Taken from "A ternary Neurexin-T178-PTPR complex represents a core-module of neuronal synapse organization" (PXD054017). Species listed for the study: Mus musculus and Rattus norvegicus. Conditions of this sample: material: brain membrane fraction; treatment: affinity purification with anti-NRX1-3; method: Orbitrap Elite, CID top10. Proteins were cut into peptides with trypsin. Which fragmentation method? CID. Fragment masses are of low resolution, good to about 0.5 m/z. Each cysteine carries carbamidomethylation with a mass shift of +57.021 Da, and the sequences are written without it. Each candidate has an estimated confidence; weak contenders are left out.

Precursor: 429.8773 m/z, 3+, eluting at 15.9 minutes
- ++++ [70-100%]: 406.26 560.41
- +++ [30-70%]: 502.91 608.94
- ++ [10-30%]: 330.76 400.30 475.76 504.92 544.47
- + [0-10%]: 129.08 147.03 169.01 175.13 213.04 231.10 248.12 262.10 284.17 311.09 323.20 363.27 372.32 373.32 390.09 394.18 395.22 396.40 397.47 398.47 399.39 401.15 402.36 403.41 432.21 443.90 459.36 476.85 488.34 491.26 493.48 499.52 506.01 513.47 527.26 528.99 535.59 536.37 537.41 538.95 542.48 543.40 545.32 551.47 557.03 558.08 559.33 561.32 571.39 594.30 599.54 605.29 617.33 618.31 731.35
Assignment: APDSGAEVEREK 0.99
Modified residues: none
Calculated mass: 1286.6103 Da
Matched intensity: 56%
Cleavages seen: 6 of 11
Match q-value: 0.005
Matched peaks: 560.41 (y10++); 406.26 (y11+++); 502.91 (y9++); 608.94 (y11++); 400.30 (y11-H2O+++ or a5); 544.47 (y4-NH3); 330.76 (y5++); 545.32 (y4-NH3 M+1); 147.03 (y1); 284.17 (b3); 432.21 (y3); 169.01 (b2)